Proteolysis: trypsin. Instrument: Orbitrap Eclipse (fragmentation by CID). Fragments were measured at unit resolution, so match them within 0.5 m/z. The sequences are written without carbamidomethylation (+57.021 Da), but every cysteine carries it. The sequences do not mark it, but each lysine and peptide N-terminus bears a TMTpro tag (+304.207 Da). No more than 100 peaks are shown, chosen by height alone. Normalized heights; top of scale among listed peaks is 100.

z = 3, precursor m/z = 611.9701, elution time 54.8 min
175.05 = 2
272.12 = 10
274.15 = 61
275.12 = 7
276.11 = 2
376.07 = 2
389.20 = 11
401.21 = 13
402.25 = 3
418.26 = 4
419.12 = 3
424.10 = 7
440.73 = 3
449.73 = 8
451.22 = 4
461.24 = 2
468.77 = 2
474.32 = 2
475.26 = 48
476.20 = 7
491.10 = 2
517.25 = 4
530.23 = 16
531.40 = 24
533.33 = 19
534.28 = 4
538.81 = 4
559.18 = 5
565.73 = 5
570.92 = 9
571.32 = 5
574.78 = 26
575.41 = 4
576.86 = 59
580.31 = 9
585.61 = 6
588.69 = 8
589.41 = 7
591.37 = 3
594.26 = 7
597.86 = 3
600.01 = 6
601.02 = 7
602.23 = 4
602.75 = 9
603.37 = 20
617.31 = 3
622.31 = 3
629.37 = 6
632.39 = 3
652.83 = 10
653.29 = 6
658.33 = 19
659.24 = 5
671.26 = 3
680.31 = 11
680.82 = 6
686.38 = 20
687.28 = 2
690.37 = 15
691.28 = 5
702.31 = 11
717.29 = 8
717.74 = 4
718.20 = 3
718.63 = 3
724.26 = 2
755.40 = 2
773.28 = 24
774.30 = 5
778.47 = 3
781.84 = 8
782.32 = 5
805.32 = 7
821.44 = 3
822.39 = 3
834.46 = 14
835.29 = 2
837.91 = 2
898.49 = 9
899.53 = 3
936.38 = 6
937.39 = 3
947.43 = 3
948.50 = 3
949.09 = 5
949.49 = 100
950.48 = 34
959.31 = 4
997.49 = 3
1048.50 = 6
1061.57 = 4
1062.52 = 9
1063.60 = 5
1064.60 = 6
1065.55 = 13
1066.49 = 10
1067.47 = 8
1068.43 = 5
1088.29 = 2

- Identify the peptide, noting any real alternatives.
  GLPGGPDYDGAEEPR, 99%

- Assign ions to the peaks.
  175.05  y1
272.12  y2
401.21  y3
402.25  y3 isotope
468.77  y8^2
475.26  b2
476.20  b2 isotope
530.23  y4
531.40  b8^2
574.78  y10^2
603.37  y11^2
629.37  b4
652.83  b11^2
658.33  y6
659.24  y6 isotope
680.31  y13^2
686.38  b5
687.28  b5 isotope
773.28  y7
774.30  y7 isotope
898.49  b7
899.53  b7 isotope
936.38  y8
937.39  y8 isotope
1061.57  b8

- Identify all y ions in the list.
  y1, y2, y3, y4, y6, y7, y8, y10, y11 and y13.

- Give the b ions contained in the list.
  b2, b4, b5, b7, b8 and b11.

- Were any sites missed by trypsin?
  None.